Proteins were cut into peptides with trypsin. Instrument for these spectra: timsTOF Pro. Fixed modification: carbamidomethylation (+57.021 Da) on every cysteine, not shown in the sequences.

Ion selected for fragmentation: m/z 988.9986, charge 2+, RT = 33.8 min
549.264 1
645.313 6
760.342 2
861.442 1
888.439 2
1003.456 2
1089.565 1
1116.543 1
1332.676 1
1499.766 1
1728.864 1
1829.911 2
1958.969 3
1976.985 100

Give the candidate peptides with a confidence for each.
FTQTAAQLLDKDGPMAGGR
Chance of being right: 99%

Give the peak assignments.
549.264 b5+
645.313 y7+
760.342 y8+
861.442 b8+
888.439 y9+
1003.456 y10+
1089.565 b10+
1116.543 y11+
1332.676 b12+
1499.766 y15+
1728.864 y17+
1829.911 y18+
1976.985 p+

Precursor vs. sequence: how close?
The mass error is +2.1 ppm, as the calculated m/z is 988.9966.

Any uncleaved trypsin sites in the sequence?
Missed after K11; count 1.

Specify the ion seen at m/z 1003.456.
The peak at m/z 1003.456 is the ion y10+, which here means the last 10 residues (DKDGPMAGGR), charge 1+.

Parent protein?
ADP-heptose--LPS heptosyltransferase (CCNA_00390, A0A0H3C4G4), residues 179 to 197.